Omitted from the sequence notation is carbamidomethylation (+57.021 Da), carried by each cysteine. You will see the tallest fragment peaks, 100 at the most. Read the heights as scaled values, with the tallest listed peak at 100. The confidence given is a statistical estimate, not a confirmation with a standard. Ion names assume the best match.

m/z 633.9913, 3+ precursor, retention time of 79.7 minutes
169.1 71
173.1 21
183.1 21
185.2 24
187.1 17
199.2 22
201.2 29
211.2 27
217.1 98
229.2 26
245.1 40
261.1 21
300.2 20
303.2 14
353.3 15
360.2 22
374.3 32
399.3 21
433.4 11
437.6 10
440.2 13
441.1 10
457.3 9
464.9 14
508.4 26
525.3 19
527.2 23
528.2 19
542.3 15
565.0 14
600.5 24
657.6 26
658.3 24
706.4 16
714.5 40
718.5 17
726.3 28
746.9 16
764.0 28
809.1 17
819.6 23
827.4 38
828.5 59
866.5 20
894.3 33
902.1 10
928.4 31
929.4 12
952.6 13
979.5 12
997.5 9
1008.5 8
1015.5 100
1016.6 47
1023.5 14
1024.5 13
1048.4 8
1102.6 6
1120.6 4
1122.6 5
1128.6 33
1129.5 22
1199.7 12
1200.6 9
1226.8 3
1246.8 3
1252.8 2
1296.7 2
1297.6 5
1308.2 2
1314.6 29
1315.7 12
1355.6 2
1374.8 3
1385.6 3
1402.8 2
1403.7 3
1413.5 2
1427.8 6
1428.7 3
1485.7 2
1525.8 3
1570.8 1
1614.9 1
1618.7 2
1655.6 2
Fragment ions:
y2	303.2
y3	440.2
y4	527.2
y6	726.3
y7	827.4
y8	928.4
y8++	464.9
y9	1015.5
y9++	508.4
y10	1128.6
y10++	565.0
y11	1199.7
y11++	600.5
y12	1314.6
y12++	657.6
y13	1427.8
y13++	714.5
y14++	764.0
y15++	828.5
y16++	894.3
b2	245.1
b3	374.3
y12-H2O	1296.7
y12-NH3	1297.6
y15-H2O++	819.6
b13-H2O	1355.6
a2	217.1
y8 isotope	929.4
y9 isotope	1016.6
y10 isotope	1129.5
y11 isotope	1200.6
y12 isotope	1315.7
y13 isotope	1428.7
Putative peptide: IMEVIDAISTTAQSHQR 99%
Chemical formula: C79H134N24O28S
Calculated mass: 1898.9520 Da
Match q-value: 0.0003
Species: Danio rerio
Neutral mass: 1898.952 Da
Stretches of unproven order: A12-Q13, Q16-R17

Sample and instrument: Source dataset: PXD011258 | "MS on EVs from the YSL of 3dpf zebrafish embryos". The sample originates from Danio rerio. Recorded for this sample: material: extracellular vesicles. Cleaved with trypsin. Spectra were recorded on LTQ Orbitrap using HCD fragmentation. The fragment scans are low resolution (about ±0.5 m/z).